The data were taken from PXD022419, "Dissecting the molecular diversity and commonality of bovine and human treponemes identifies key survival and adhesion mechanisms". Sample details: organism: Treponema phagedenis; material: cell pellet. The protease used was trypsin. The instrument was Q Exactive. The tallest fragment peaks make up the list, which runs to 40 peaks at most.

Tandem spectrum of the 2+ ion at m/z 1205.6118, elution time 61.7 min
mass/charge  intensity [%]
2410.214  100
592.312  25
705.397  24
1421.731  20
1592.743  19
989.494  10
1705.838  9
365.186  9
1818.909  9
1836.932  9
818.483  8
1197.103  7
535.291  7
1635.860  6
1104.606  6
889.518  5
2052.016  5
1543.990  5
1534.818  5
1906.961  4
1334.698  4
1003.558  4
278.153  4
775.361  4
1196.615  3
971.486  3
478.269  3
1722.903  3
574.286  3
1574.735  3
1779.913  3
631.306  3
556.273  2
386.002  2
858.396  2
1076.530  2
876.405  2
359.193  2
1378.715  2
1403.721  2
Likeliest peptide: KTEGSAGGSTISETTNAILGGLSMK
Assignment confidence: 99%
Mods: none
Monoisotopic mass: 2409.2057 Da
Matched intensity: 96%
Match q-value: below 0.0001
Protein: S46 family peptidase (FUT82_12200, A0A0B7GRI3)
Order taken from the database: K1-E3, G4-A6, E13-T14, M24-K25
Annotated peaks: 278.153 is y2; 359.193 is b3; 365.186 is y3; 478.269 is y4; 535.291 is y5; 556.273 is b6-H2O; 574.286 is b6; 592.312 is y6; 631.306 is b7; 705.397 is y7; 775.361 is b9; 818.483 is y8; 858.396 is b10-H2O; 876.405 is b10; 889.518 is y9; 971.486 is b11-H2O; 989.494 is b11; 1003.558 is y10; 1076.530 is b12; 1104.606 is y11; 1196.615 is precursor-H2O++; 1197.103 is precursor-NH3++; 1334.698 is y13; 1403.721 is y14-H2O; 1421.731 is y14; 1534.818 is y15; 1574.735 is b17-H2O; 1592.743 is b17; 1635.860 is y16; 1705.838 is b18; 1722.903 is y17; 1779.913 is y18; 1818.909 is b19; 1836.932 is y19; 2052.016 is y22; 2410.214 is precursor